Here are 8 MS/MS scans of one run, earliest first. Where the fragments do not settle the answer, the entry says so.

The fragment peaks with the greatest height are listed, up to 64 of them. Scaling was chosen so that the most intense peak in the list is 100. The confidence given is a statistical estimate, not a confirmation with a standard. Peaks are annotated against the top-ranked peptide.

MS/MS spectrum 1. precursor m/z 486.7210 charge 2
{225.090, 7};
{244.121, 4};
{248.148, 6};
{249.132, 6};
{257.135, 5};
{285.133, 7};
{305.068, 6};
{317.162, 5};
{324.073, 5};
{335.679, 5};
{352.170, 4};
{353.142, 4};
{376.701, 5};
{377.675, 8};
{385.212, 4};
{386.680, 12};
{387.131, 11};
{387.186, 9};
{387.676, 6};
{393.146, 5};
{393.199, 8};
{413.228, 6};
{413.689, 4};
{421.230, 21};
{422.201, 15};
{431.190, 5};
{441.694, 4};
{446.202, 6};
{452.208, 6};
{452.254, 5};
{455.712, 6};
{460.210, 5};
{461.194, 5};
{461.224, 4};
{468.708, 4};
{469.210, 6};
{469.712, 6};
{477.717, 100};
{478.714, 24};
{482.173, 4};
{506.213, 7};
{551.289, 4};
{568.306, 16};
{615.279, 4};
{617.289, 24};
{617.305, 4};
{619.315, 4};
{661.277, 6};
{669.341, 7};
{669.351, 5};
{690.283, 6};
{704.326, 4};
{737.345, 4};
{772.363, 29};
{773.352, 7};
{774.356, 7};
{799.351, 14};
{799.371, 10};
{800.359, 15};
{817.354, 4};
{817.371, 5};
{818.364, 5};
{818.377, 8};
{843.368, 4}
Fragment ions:
mz,ion
421.230,y3 +HKH
568.306,y4 +F
669.351,y5 +T
772.363,y6 +C
386.680,y6²⁺
422.201,y7²⁺ +A
817.371,b7
377.675,y6-H2O²⁺
413.689,y7-NH3²⁺
387.131,b4-H2O
799.351,b7-H2O
800.359,b7-NH3
477.717,p-H2O²⁺
413.228,internal FHK
Likeliest peptide: EACTFHKH
Match confidence: 98%
Could also be: none found
Share of listed intensity explained: 46% | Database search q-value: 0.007 | Source protein: Serotransferrin (Tf, Q921I1) | Neutral mass: 971.427 Da

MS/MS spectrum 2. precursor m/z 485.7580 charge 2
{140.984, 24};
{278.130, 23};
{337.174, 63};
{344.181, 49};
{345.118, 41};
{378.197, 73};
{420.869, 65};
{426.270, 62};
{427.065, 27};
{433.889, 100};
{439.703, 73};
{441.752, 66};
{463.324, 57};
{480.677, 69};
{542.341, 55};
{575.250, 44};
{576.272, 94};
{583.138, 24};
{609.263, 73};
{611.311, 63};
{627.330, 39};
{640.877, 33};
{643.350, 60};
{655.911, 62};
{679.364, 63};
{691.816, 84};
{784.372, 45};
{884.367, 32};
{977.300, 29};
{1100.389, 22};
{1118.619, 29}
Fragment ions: -
Likeliest peptide: no reliable match
Neutral mass: 969.501 Da

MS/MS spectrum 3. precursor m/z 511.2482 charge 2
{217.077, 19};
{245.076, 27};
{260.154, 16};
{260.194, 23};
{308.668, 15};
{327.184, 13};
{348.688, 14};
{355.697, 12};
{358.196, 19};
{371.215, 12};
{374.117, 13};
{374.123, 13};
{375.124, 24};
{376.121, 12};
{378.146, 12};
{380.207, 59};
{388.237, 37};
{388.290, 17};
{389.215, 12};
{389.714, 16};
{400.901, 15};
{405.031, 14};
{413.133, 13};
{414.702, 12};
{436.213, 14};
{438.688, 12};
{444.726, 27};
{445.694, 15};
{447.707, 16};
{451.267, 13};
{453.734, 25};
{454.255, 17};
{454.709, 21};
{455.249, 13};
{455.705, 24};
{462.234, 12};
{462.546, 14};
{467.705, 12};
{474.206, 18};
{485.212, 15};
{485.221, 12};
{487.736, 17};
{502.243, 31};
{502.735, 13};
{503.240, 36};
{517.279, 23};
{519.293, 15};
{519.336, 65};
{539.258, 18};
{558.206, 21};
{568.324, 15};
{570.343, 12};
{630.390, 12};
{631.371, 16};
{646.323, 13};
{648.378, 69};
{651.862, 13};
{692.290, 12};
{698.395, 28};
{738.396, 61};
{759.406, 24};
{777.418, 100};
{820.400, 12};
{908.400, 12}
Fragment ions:
mz,ion
260.194,y2 +KL
388.290,y3 +K
519.336,y4 +M
648.378,y5 +E
777.418,y6 +E
389.215,y6²⁺
453.734,y7²⁺ +E
245.076,b2 +DE
374.117,b3 +E
445.694,b7²⁺
759.406,y6-H2O
380.207,y6-H2O²⁺
444.726,y7-H2O²⁺
502.243,p-H2O²⁺
502.735,p-NH3²⁺
388.237,internal MKK
517.279,internal EMKK
Likeliest peptide: DEEEMKKL
Match confidence: 98%
Could also be: none found
Share of listed intensity explained: 43% | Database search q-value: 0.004 | Source protein: Inter-alpha-trypsin inhibitor heavy chain H1 (Itih1, Q61702) | Neutral mass: 1020.482 Da

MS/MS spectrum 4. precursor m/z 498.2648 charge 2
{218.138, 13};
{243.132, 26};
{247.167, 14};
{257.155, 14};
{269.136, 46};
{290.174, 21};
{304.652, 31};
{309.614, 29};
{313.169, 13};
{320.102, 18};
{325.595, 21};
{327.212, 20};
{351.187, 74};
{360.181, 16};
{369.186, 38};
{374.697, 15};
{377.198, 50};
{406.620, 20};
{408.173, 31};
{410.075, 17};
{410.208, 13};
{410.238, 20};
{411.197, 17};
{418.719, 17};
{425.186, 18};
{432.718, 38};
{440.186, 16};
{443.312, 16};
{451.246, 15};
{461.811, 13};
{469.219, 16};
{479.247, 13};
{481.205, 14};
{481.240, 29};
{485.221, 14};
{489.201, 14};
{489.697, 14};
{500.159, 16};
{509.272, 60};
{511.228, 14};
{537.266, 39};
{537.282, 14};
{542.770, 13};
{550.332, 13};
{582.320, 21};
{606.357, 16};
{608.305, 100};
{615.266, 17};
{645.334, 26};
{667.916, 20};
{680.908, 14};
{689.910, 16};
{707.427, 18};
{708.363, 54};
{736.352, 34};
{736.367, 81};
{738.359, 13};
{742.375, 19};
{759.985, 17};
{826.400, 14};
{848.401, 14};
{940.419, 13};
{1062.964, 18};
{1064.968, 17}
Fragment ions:
mz,ion
645.334,y5
351.187,b3 +RGH
537.266,b4 +W
269.136,b4²⁺
608.305,b5 +A
304.652,b5²⁺
736.367,b6 +Q
432.718,b7²⁺ +Q
243.132,y2-NH3
509.272,a4
708.363,a6
Likeliest peptide: RGHWAQQL
Match confidence: 85%
Could also be: none found
Share of listed intensity explained: 37% | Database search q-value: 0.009 | Source protein: MKIAA4127 protein (Bltp3a, Q570Z6) | Neutral mass: 994.515 Da

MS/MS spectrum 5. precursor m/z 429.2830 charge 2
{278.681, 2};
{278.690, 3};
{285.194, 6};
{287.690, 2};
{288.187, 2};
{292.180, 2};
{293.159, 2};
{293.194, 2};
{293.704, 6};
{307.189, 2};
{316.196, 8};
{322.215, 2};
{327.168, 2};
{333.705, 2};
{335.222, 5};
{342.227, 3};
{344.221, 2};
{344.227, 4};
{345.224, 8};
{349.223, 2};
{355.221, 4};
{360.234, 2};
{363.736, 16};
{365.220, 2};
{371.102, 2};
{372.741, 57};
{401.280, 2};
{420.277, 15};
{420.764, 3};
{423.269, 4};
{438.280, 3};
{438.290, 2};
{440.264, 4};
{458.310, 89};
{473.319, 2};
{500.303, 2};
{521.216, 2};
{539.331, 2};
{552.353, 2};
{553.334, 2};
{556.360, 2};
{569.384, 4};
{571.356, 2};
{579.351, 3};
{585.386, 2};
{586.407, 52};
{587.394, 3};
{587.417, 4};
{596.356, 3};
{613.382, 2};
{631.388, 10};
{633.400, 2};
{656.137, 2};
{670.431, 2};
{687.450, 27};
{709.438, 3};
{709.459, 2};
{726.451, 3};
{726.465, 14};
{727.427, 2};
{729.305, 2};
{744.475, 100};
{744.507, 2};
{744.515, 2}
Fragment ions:
mz,ion
401.280,y3 +RLI
458.310,y4 +G
586.407,y5 +K
293.704,y5²⁺
687.450,y6 +T
344.227,y6²⁺
744.475,y7 +G
372.741,y7²⁺
613.382,b6
307.189,b6²⁺
726.465,b7 +L
363.736,b7²⁺
569.384,y5-NH3
285.194,y5-NH3²⁺
670.431,y6-NH3
335.222,y6-H2O²⁺
596.356,b6-NH3
709.438,b7-NH3
355.221,b7-NH3²⁺
585.386,a6
420.277,p-H2O²⁺
420.764,p-NH3²⁺
342.227,internal KGR
Likeliest peptide: IGTKGRLI
Match confidence: 95%
Could also be: none found
Share of listed intensity explained: 80% | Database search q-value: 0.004 | Source protein: Vigilin (Hdlbp, Q8VDJ3) | Neutral mass: 856.551 Da

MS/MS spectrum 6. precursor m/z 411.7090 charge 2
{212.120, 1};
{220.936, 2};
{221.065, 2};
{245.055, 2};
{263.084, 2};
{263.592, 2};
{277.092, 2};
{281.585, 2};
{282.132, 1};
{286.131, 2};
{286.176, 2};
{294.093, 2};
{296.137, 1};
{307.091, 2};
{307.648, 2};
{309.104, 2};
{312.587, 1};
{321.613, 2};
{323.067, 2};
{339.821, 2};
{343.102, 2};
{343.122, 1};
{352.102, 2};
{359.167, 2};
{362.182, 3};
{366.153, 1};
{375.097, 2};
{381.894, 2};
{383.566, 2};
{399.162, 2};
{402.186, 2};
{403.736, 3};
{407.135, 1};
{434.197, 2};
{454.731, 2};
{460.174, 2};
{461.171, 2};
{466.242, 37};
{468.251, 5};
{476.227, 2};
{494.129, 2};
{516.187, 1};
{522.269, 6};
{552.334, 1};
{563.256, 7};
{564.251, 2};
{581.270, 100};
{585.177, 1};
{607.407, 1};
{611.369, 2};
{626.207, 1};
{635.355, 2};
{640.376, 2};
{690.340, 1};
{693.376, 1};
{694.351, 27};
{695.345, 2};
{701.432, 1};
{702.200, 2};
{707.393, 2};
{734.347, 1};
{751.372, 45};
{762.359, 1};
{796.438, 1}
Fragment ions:
mz,ion
466.242,y4
581.270,y5 +D
694.351,y6 +L
751.372,y7 +G
362.182,y3-NH3
563.256,y5-H2O
564.251,y5-NH3
282.132,y5-H2O²⁺
734.347,y7-NH3
359.167,internal DSR
Likeliest peptide: AGLDSRGF
Match confidence: 95%
Could also be: none found
Share of listed intensity explained: 69% | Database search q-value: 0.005 | Source protein: Adenine phosphoribosyltransferase (Aprt, P08030) | Neutral mass: 821.403 Da

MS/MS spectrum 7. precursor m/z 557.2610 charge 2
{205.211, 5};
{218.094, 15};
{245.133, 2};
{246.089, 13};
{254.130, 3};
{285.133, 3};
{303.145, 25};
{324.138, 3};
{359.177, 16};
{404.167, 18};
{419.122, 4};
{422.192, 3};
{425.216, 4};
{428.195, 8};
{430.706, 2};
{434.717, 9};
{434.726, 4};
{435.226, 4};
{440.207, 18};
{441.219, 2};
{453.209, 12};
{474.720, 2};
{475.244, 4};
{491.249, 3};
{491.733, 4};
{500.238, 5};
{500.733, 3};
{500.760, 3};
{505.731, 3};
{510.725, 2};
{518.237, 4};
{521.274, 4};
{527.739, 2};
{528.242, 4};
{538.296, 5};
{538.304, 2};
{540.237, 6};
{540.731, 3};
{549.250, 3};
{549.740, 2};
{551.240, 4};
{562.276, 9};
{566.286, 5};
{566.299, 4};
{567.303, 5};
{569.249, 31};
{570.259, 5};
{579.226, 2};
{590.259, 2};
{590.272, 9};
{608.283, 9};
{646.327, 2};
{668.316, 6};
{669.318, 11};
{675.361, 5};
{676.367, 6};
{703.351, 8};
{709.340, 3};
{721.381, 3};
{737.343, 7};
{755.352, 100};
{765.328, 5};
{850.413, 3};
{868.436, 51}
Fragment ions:
mz,ion
303.145,y2 +HF
440.207,y3 +H
569.249,y4 +E
668.316,y5 +V
755.352,y6 +S
868.436,y7 +I
434.717,y7²⁺
500.238,y8²⁺ +M
246.089,b2 +NM
359.177,b3 +I
474.720,b8²⁺
285.133,y2-H2O
422.192,y3-H2O
551.240,y4-H2O
737.343,y6-H2O
850.413,y7-H2O
428.195,b4-H2O
528.242,b5-NH3
218.094,a2
245.133,internal MI
404.167,internal EHH
453.209,internal SVEH
Likeliest peptide: NMISVEHHF
Match confidence: 99%
Could also be: none found
Share of listed intensity explained: 67% | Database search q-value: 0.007 | Neutral mass: 1112.507 Da

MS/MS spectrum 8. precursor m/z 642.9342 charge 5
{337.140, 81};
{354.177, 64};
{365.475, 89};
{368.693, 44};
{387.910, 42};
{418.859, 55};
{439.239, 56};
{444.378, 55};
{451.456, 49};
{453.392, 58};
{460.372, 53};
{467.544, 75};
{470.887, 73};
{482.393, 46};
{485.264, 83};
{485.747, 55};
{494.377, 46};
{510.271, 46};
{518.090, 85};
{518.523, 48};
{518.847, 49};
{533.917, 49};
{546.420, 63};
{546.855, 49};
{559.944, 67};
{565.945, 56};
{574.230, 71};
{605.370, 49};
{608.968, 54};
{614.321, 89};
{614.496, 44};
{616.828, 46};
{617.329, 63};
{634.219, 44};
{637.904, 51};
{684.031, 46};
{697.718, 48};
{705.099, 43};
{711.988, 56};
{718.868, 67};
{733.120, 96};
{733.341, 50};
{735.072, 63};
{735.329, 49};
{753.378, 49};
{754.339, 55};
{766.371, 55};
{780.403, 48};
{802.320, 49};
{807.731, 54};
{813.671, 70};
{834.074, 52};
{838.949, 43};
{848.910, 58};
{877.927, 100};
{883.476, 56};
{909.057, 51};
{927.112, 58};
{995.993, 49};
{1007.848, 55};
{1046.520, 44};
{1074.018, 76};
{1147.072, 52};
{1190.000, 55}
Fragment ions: -
Likeliest peptide: no confident match
Neutral mass: 3209.635 Da

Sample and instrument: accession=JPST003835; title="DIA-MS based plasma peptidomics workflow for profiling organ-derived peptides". The sample was taken from Mus musculus. Experimental condition: material: plasma; extract: endogenous peptide extract. No protease digestion was performed before the peptides were measured. Acquired on timsTOF HT.